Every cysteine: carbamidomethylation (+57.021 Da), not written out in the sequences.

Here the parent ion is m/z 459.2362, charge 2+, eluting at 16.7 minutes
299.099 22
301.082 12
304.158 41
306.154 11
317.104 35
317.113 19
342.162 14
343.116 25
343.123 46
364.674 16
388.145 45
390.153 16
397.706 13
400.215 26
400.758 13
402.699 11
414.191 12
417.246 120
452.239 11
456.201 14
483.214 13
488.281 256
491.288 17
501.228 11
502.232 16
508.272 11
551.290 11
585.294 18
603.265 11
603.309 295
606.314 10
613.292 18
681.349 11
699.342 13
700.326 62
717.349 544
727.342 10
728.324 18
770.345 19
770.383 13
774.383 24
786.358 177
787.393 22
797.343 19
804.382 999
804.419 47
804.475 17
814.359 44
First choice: ISNDAIER
Probability correct: 99%
Theoretical neutral mass: 916.4614 Da
Error: -3.9 ppm
Intensity explained: 76%
Cleavages seen: 6 of 7
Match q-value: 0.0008
Termini: one end was not made by the enzyme
Order not shown by the fragments: E7-R8
Ion assignments:
mz,ion
304.158,y2
417.246,y3
488.281,y4
603.309,y5
717.349,y6
804.382,y7
402.699,y7(2+)
501.228,b5
400.215,y3-NH3
585.294,y5-H2O
699.342,y6-H2O
700.326,y6-NH3
483.214,b5-H2O
388.145,internal SNDA

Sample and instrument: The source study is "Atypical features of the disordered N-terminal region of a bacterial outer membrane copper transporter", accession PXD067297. The sample material stems from Caulobacter vibrioides NA1000. Sample conditions: strain: NA1000; medium: PYE. Protease used: trypsin. Spectra were acquired on timsTOF Pro.